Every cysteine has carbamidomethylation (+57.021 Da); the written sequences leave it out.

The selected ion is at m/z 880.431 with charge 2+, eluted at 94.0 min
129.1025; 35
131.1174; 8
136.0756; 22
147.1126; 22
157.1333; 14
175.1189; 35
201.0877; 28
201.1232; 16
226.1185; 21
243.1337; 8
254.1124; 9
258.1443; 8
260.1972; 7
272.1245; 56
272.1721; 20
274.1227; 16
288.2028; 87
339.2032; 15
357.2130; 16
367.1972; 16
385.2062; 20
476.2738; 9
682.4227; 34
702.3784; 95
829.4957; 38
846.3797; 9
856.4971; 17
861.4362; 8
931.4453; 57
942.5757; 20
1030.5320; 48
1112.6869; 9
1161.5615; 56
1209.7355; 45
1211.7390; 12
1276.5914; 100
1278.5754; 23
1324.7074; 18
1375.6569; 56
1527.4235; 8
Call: EAALVDMVNDGLEDLR
Match probability: 99%
Intensity explained: 60%
Bond coverage: 10 of 15
Protein match: Glutathione S-transferase (JEQ12_011318, A0A836CRT5)
Residues: 114-129
Measured neutral mass: 1758.847 Da
Residues whose order the peaks leave open: E1-A2, N9-D10, G11-D14
Interpreted peaks: y11 = 1276.5914; y6 = 702.3784; y2 = 288.2028; y8 = 931.4453; b3 = 272.1245; y12 = 1375.6569; y10 = 1161.5615; y9 = 1030.5320; y1 = 175.1189; b2 = 201.0877; b4 = 385.2062; a4 = 357.2130; b4-H2O = 367.1972; b3-H2O = 254.1124; internal-LE = 243.1337

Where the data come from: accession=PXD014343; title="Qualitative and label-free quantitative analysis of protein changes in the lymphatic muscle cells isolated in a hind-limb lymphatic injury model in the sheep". Material from Ovis aries was analysed. Experimental condition: material: primary lymphatic muscle cells (cultured); medium: DMEM high glucose with 10% fetal bovine serum; pooling: cells pooled from three sheep by leg of origin. Enzymatic digestion was performed using trypsin. The mass spectrometer was Q Exactive.